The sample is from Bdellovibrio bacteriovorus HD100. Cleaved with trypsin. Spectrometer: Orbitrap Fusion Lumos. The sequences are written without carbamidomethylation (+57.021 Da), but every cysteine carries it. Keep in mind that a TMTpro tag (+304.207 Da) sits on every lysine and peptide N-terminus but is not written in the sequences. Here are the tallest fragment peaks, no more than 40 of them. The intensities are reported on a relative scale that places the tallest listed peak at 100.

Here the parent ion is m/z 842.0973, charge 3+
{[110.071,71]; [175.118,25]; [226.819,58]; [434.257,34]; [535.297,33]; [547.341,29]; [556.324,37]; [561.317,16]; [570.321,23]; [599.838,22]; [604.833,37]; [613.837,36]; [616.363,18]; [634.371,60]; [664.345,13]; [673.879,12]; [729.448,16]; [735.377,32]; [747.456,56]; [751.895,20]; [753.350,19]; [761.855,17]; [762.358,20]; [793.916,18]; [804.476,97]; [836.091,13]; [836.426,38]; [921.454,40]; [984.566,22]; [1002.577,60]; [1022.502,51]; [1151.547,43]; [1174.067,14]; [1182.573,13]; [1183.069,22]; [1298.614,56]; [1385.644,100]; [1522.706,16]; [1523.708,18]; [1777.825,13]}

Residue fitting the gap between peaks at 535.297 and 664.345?
The match is glutamate (E): gap 129.048, residue mass 129.043.

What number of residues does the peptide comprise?
The peptide has 19 residues.

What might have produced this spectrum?
ELSLGPTHSFETWAENFVR
Reliability: confident

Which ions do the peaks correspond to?
ion	m/z
y11	1385.644
b5	804.476
Imm-H	110.071
b3	634.371
b7	1002.577
b4	747.456
y10	1298.614
y8	1022.502
y9	1151.547
y7	921.454
parent-NH3+++	836.426
b9-H2O++	604.833
b9++	613.837
b1	434.257
y4	535.297
y6	735.377
b2	547.341
y1	175.118
b8++	570.321
b7-H2O	984.566
b11++	751.895
y12++ 13C	762.358
y12 13C	1523.708
b3-H2O	616.363
y12++	761.855
b4-H2O	729.448
y12	1522.706
b8-H2O++	561.317
parent-H2O+++	836.091
y5	664.345
y15	1777.825

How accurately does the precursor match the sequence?
theoretical_mz=842.0979; error=-0.7 ppm.

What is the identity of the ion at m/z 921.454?
m/z 921.454 = y7; the last 7 residues (WAENFVR), charge 1+.